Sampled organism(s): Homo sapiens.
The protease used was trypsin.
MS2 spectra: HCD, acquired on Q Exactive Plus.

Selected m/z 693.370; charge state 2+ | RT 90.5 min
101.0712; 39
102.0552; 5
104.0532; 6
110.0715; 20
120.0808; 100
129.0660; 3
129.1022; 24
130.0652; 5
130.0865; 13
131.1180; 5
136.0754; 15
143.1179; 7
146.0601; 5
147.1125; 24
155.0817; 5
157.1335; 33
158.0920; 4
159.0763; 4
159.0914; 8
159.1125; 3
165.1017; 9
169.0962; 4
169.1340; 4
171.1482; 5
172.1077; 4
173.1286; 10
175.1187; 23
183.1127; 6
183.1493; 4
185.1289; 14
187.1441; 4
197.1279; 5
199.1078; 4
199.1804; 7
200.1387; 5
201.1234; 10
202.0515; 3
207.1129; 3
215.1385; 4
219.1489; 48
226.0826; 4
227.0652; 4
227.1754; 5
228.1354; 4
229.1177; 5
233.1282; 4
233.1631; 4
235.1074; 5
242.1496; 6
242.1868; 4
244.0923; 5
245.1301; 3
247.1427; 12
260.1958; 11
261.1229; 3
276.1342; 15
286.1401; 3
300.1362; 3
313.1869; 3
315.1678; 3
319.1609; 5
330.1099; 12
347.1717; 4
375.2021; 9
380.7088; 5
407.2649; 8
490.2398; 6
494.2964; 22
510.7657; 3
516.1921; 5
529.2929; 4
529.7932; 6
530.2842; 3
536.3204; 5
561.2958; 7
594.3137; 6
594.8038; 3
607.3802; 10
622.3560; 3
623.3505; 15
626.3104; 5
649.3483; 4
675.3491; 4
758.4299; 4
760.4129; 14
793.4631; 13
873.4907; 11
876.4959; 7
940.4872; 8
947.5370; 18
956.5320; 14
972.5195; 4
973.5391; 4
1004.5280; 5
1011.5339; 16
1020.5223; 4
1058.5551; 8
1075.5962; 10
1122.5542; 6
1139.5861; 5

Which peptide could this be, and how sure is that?
VFQAM[Oxidation]WLSFLK
Certainty: near certain

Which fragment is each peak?
- y1, 147.11
- y2, 260.20
- y3, 407.26
- y4, 494.30
- y5, 607.38
- y6, 793.46
- y7, 940.49
- y8, 1011.53
- y9, 1139.59
- b2, 247.14
- b3, 375.20
- y1-H2O, 129.10
- y1-NH3, 130.09
- y2-H2O, 242.19
- y7-CH4SO, 876.50
- y8-CH4SO, 947.54
- y9-CH4SO, 1075.60
- y9-NH3, 1122.55
- y9-H2O^2, 561.30
- a2, 219.15
- int(FQA), 347.17
- immonium Q, 101.07
- immonium M, 104.05
- immonium F, 120.08
- immonium W, 159.09

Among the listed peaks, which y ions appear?
y1, y2, y3, y4, y5, y6, y7, y8 and y9.

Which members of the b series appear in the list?
b2 and b3.